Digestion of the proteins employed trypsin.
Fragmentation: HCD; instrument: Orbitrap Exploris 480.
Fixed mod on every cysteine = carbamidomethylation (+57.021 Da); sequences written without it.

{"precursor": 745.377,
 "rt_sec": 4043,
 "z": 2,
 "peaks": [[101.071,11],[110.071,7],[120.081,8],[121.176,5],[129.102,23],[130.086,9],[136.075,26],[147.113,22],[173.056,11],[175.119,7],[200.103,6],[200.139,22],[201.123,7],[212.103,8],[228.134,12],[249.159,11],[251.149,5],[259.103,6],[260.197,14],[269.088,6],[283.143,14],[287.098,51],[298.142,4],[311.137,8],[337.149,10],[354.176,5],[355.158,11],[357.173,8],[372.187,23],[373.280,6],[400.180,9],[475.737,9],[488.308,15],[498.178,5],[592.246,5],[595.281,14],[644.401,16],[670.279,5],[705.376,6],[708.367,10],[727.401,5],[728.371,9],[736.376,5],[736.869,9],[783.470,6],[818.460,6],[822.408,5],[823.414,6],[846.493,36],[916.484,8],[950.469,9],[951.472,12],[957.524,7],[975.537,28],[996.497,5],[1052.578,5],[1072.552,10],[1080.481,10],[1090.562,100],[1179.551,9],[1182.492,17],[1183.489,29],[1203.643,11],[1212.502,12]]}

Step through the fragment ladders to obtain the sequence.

The neutral mass of the precursor (m/z 745.377, 2+) is 1488.739 Da.

Take water plus a proton (19.018) as the start and read the y series from the C-terminus:
y1 147.113: +128.095 = K
y2 260.197: +113.084 = L/I
y3 373.280: +113.083 = L/I
y4 488.308: +115.028 = D
y 644.401: +156.093 = a mass that would fit R, or G + V
y 846.493: +202.092 = a mass that would fit A + M, or T + T
y 975.537: +129.044 = E
y 1090.562: +115.025 = D
y 1203.643: +113.081 = L/I
Gap between the last y ion and the whole peptide (MH+): 286.10 = an open gap

b series (read from the N-terminus; start 1.007, a proton):
b2 173.056: +172.049 = a mass that would fit D + G
b3 287.098: +114.042 = N
b4 400.180: +113.082 = L/I

Result: (172.049 Da)NLDE(202.092 Da)(156.093 Da)DLLK, incomplete where a mass is shown. Mass does not tell L from I, so L stands for either.

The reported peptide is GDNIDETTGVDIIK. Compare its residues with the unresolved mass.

GD weighs 172.048, for the gap of 172.049.
TT weighs 202.095, for the gap of 202.092.
GV weighs 156.090, for the gap of 156.093.
The whole peptide comes to 1488.731 Da, against 1488.739 measured.

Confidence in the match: fairly confident, 90%
What each peak is: y1-H2O = 129.102, y1-NH3 = 130.086, y1 = 147.113, b2 = 173.056, int. NI-CO = 200.139, int. NI = 228.134, a3 = 259.103, y2 = 260.197, b3-H2O = 269.088, b3 = 287.098, a4 = 372.187, y3 = 373.280, b4 = 400.180, y4 = 488.308, b5-NH3 = 498.178, y6 = 644.401, y8 = 846.493, y9-H2O = 957.524, y9 = 975.537, y10-H2O = 1072.552, y10 = 1090.562, y11 = 1203.643
Further peaks fit a co-eluting peptide: HLESQLNQVPNWDYCAEK, 3+, precursor 744.34. Ions: b2 = 251.149, b5 = 595.281, b6 = 708.367, b7 = 822.408, b8 = 950.469, y9 = 1182.492